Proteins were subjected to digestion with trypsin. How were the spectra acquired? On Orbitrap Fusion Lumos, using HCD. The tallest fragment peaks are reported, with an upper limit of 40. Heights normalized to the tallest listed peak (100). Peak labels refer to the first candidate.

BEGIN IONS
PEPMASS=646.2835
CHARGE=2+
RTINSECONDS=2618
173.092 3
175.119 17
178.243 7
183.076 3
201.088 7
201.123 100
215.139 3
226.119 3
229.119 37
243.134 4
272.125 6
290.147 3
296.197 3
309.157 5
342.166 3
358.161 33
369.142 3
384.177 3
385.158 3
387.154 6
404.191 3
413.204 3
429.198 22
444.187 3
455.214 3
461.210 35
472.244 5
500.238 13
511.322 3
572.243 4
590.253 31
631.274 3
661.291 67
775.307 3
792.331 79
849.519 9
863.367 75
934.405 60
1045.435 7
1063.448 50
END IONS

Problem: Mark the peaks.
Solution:
- y1, 175.119
- y2, 290.147
- y3, 404.191
- y4, 461.210
- y5, 590.253
- y6, 661.291
- y7, 792.331
- y8, 863.367
- y9, 934.405
- y10, 1063.448
- b2, 229.119
- b3, 358.161
- b4, 429.198
- b5, 500.238
- b6, 631.274
- y4-NH3, 444.187
- y5-H2O, 572.243
- y7-NH3, 775.307
- y10-H2O, 1045.435
- a2, 201.123
- a5, 472.244
- internal-EA-CO, 173.092
- internal-EA-H2O, 183.076
- internal-EA, 201.088
- internal-IE-CO, 215.139
- internal-IE, 243.134
- internal-EAA, 272.125

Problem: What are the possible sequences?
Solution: DIEAAMAEGNDR (0.99)

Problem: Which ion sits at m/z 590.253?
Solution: m/z 590.253 is due to y5, that is, the last 5 residues (EGNDR), charge 1+.

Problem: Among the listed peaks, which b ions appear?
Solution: b2, b3, b4, b5 and b6.

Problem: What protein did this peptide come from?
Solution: Acetate kinase (ackA, Q2RJY3), residues 285 to 296.